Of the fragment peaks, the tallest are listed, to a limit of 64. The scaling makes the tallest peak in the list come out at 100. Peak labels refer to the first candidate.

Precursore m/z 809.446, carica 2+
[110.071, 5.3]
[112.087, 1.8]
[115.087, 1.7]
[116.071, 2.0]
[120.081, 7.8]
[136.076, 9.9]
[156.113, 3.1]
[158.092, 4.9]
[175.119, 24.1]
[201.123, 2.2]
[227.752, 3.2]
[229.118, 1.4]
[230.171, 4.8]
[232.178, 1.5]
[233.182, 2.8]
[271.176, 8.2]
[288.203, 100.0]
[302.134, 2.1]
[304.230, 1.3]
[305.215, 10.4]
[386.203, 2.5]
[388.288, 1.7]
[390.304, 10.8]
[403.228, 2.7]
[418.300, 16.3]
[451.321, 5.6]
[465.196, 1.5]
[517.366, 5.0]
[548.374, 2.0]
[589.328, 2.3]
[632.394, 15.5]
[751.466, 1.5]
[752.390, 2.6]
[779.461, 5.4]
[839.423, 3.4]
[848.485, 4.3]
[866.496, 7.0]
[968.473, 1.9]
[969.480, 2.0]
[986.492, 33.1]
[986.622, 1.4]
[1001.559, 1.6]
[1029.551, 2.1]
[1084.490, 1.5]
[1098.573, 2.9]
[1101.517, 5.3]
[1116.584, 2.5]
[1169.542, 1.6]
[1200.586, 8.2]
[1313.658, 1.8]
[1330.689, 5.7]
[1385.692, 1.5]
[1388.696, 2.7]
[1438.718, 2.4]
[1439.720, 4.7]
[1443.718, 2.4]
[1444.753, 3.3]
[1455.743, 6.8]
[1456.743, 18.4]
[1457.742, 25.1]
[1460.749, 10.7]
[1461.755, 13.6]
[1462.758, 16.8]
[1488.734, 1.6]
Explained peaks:
175.119 → y1 +R
288.203 → y2 +L
403.228 → y3 +D
589.328 → y5 +SV
752.390 → y6 +Y
839.423 → y7 +S
986.492 → y8 +F
1101.517 → y9 +D
1200.586 → y10 +V
418.300 → b1 +[+304.2071]-I
517.366 → b2 +V
632.394 → b3 +D
779.461 → b4 +F
866.496 → b5 +S
1029.551 → b6 +Y
1116.584 → b7 +S
1330.689 → b9 +VD
158.092 → y1-NH3
271.176 → y2-NH3
386.203 → y3-NH3
968.473 → y8-H2O
1084.490 → y9-NH3
848.485 → b5-H2O
1098.573 → b7-H2O
390.304 → a1
751.466 → a4
1001.559 → a6
201.123 → DL-CO internal
229.118 → DL internal
302.134 → SVD internal
465.196 → YSVD internal
112.087 → Imm-R-NH3
120.081 → Imm-F
136.076 → Imm-Y
305.215 → cleaved tag
969.480 → y8-H2O isotope
Ranked matches:
  [+304.2071]-IVDFSYSVDLR | 0.99
Modified residues: a TMTpro tag on the N-terminus; Share of listed intensity explained: 68%; Bond coverage: 10 of 10; Protein match: Mitotic checkpoint serine/threonine-protein kinase BUB1 beta (BUB1B, O60566); Position in protein: 909-919; Protein's organism: Homo sapiens; Neutral mass: 1616.877 Da; Order not fixed by the main ion series: none

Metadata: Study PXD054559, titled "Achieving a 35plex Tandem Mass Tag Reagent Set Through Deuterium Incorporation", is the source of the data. The sample was taken from Homo sapiens. Conditions of this sample: material: cells. The sample was digested using trypsin. Fragmented by HCD.